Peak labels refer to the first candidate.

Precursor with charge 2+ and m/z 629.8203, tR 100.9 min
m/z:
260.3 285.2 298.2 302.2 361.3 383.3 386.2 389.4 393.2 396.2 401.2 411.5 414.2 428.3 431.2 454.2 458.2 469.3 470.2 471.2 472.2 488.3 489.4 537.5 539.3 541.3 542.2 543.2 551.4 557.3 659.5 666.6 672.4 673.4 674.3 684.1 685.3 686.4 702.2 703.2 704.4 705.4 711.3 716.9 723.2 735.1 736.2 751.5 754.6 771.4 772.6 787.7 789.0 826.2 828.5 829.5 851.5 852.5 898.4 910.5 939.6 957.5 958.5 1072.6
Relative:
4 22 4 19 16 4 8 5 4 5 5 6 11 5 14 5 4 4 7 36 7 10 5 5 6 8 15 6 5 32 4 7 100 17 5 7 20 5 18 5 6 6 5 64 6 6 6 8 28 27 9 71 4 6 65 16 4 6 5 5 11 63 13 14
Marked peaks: 260.3: y2 +LK | 361.3: y3 +T | 557.3: y5 +PV | 672.4: y6 +D | 771.4: y7 +V | 828.5: y8 +G | 957.5: y9 +E | 1072.6: y10 +D | 302.2: b2 +WD | 431.2: b3 +E | 488.3: b4 +G | 702.2: b6 +VD | 898.4: b8 +PV | 539.3: y5-H2O | 939.6: y9-H2O | 673.4: y6 M+1 | 703.2: b6 M+1 | 772.6: y7 M+1 | 829.5: y8 M+1 | 958.5: y9 M+1
Proposed peptide: WDEGVDPVTLK, 99%
PTMs: none; Calculated monoisotopic mass: 1257.6241 Da; Intensity explained: 50%; Cleavages seen: 8 of 10; Protein match: Glutamate--tRNA ligase (gltX, Q6MKR6); Order not shown by the fragments: P7-V8, L10-K11

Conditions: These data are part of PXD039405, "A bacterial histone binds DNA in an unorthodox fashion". Conditions of this sample: organism: Bdellovibrio bacteriovorus; material: cells; extract: sucrose gradient top fraction (soluble cytosolic proteins); method: LTQ Orbitrap Velos, CID, 120 min stepped gradient. The protease here was trypsin. Fragment ions were generated by CID. Fragment masses are of low resolution, good to about 0.5 m/z.